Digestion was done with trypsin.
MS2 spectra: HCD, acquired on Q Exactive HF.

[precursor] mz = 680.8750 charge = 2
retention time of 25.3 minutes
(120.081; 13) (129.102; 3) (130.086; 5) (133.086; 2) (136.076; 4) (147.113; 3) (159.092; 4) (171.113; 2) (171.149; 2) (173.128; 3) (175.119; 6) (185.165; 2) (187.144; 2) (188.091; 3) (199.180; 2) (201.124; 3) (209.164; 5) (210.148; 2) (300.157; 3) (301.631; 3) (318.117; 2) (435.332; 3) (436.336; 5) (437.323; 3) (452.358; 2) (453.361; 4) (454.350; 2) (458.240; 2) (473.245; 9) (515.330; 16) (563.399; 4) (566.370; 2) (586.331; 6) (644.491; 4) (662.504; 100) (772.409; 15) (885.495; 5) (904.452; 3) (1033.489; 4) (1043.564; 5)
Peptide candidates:
1) LGFGTIWIGGSPR - 99%
Modified residues: none | Precursor mass error: +4.1 ppm | Share of listed intensity explained: 25% | Backbone bonds with an ion: 7 of 12 | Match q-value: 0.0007 | Stretches of unproven order: L1-G2, G4-T5, G9-P12
Annotated peaks: 120.081: Imm-F, 159.092: Imm-W, 171.113: b2, 175.119: y1, 458.240: b5-18, 473.245: y5, 586.331: y6, 772.409: y7, 885.495: y8, 1043.564: y10